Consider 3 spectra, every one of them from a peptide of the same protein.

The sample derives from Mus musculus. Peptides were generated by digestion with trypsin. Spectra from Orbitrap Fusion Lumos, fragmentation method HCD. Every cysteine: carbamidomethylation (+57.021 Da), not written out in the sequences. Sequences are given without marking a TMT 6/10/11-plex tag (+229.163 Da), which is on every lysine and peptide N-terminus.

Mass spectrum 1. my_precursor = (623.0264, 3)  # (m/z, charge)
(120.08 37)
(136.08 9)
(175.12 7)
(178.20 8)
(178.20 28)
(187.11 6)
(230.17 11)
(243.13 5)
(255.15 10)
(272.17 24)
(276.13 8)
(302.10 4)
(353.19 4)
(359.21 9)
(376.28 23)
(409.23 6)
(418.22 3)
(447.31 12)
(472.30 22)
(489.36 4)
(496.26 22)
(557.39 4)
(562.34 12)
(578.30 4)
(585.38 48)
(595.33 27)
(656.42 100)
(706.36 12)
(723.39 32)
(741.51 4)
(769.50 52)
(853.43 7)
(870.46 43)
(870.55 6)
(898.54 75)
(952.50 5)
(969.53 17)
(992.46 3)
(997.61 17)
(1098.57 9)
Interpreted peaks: imm. F 120.08, y1 175.12, internal VS 187.11, cleaved tag 230.17, internal LE 243.13, y2-NH3 255.15, y2 272.17, internal FQ 276.13, y6-H2O++ 353.19, b1 359.21, y3 409.23, b2 472.30, y4 496.26, a3 557.39, y5-NH3 578.30, b3 585.38, y5 595.33, b4 656.42, y6-NH3 706.36, y6 723.39, a5 741.51, b5 769.50, y7-NH3 853.43, y7 870.46, a6 870.55, b6 898.54, y8-NH3 952.50, y8 969.53, b7 997.61, y9 1098.57
Proposed peptides:
1. ELLALEVFQVSHPR, probability 0.99

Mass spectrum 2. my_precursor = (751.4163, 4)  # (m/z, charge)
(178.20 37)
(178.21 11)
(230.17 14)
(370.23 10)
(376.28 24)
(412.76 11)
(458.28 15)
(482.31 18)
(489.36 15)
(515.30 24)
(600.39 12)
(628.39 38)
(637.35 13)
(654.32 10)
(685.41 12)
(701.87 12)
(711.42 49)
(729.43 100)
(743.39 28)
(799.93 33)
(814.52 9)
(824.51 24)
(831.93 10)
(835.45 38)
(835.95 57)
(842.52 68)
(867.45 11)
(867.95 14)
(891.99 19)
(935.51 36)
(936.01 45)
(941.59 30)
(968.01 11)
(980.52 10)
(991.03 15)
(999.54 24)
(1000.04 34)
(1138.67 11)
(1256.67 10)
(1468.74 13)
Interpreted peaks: cleaved tag 230.17, y6++ 370.23, b2 458.28, y4 482.31, b3 515.30, a4 600.39, b4 628.39, y10++ 637.35, y11++ 701.87, b5-H2O 711.42, b5 729.43, y13-CH4SO++ 799.93, a6 814.52, b6-H2O 824.51, y13++ 831.93, y14-CH4SO++ 835.45, y14-CH4SO++ isotope 835.95, b6 842.52, y14++ 867.45, y14++ isotope 867.95, b7 941.59, y8-NH3 980.52, b9-H2O 1138.67, y10-NH3 1256.67
Proposed peptides:
1. IDGITIVQSLAIM(ox)EYLEETRPIPR, probability 0.99

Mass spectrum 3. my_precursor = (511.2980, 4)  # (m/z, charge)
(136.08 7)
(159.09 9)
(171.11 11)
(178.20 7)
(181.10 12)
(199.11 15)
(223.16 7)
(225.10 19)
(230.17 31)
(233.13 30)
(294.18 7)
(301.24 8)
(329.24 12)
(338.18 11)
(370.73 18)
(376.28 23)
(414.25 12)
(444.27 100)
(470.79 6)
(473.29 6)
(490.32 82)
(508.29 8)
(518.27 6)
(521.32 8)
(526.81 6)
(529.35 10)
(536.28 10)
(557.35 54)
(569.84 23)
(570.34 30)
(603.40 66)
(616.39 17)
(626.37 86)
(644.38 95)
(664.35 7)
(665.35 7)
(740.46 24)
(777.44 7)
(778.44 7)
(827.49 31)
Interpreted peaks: imm. Y 136.08, internal PT-CO 171.11, internal PT-H2O 181.10, internal PT 199.11, internal SH 225.10, cleaved tag 230.17, a1 301.24, b1 329.24, internal ISH 338.18, y4++ 370.73, y1 376.28, y5++ 414.25, b2 444.27, y6++ 470.79, y2-NH3 473.29, y2 490.32, y7++ 521.32, a3 529.35, internal PTISH 536.28, b3 557.35, y8++ 569.84, y8++ isotope 570.34, y3 603.40, a4 616.39, b4-H2O 626.37, b4 644.38, y4 740.46, y5 827.49
Proposed peptides:
1. VDLSPYPTISHINK, probability 0.99

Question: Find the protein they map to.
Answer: Maleylacetoacetate isomerase (Gstz1, Q9WVL0).

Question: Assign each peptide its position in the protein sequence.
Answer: IDGITIVQSLAIMEYLEETRPIPR (64-87), VDLSPYPTISHINK (178-191), ELLALEVFQVSHPR (192-205).

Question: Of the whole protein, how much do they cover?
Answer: Covered: 52 of 216 residues = 24%.